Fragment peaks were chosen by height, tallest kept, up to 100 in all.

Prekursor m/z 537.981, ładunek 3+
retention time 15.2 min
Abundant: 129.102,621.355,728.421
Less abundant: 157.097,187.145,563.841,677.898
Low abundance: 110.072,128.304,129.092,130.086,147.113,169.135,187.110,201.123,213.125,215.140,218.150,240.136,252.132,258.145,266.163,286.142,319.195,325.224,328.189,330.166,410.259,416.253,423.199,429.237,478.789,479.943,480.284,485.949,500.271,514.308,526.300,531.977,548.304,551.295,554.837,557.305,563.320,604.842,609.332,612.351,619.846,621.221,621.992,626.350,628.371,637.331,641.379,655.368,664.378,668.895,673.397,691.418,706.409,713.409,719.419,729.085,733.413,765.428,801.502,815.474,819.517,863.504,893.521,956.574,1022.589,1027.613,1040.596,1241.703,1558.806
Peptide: GVTIDVAHKKFPTAK
Conf.: 99%
Formula: C74H122N20O20; Share of listed intensity explained: 87%; Cleavages seen: 13 of 14; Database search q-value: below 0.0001; Source protein: Elongation factor 1-alpha (tuf, Q6LXI1); Order taken from the database: G1-V2
Peak identities: 147.113: y1+, 218.150: y2+, 319.195: y3+, 416.253: y4+, 563.320: y5+, 691.418: y6+, 819.517: y7+, 410.259: y7++, 956.574: y8+, 478.789: y8++, 1027.613: y9+, 514.308: y9++, 563.841: y10++, 1241.703: y11+, 621.355: y11++, 677.898: y12++, 728.421: y13++, 485.949: y13+++, 157.097: b2+, 258.145: b3+, 733.413: b14++, 130.086: y1-NH3+, 201.123: y2-NH3+, 801.502: y7-H2O+, 554.837: y10-H2O++, 612.351: y11-H2O++, 668.895: y12-H2O++, 719.419: y13-H2O++, 240.136: b3-H2O+, 129.102: a2+, 531.977: prec-H2O+++, 187.145: int. TI-CO, 215.140: int. TI, 266.163: int. HK, 286.142: int. DVA, 328.189: int. IDV, 330.166: int. TID, 423.199: int. DVAH, 429.237: int. VTID, 110.072: Imm-H

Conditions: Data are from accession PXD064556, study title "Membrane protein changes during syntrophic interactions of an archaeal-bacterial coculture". Species in the dataset: Nitratidesulfovibrio vulgaris str. Hildenborough and Methanococcus maripaludis S2. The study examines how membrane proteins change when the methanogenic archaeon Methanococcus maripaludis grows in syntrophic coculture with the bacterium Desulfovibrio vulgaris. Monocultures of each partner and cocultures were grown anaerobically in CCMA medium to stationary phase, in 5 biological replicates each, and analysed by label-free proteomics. The sample: treatment: monoculture; material: whole cells; medium: CCMA medium, anaerobic, 37 °C; time: stationary phase. Proteolytic enzyme: trypsin. Setup: Orbitrap Exploris 480, HCD.